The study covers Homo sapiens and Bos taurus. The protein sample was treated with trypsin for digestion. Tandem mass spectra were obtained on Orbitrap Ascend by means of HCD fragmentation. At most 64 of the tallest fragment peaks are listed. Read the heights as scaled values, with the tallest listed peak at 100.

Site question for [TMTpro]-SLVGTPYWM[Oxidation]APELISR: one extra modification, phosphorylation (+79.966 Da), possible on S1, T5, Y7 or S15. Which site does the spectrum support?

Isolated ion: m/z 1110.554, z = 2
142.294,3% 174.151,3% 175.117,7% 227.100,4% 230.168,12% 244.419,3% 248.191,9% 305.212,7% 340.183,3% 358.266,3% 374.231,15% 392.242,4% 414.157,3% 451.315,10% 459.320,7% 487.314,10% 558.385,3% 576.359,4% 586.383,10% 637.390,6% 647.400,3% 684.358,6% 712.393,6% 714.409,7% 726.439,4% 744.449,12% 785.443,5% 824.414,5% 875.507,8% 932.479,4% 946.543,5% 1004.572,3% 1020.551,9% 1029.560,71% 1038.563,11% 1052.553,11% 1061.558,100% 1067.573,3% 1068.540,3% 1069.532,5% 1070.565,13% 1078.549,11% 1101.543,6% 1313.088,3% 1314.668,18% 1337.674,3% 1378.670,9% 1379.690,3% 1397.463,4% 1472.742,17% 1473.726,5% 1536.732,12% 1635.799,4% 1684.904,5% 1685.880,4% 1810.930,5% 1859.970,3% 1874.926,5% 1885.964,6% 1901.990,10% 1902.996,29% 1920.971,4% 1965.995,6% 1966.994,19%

S1 is the site: [TMTpro]-S[Phospho]LVGTPYWM[Oxidation]APELISR. What is seen for b3+ at 684.358, y13+ at 1536.732 and y14+ at 1635.799 fits S1 and does not fit T5. Agreement with b3+ at 684.358, y11+ at 1378.670 and y13+ at 1536.732 is found for S1 but not for Y7. The modification must be on S1, not on S15, to fit y6+ at 714.409, y11+ at 1378.670 and y13+ at 1536.732.

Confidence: 99%
Peak identities:
175.12,y1+
305.21,tag ion
340.18,internal-PEL
487.31,b2-H3PO4+
586.38,b3-H3PO4+
684.36,b3+
714.41,y6+
744.45,b5-H3PO4+
785.44,y7+
824.41,b5-H2O+
932.48,y8+
1004.57,b7-H3PO4+
1061.56,p-H3PO4++
1078.55,p-CH4SO++
1101.54,p-H2O++
1314.67,y11-CH4SO+
1337.67,b9-H3PO4+
1378.67,y11+
1472.74,y13-CH4SO+
1536.73,y13+
1635.80,y14+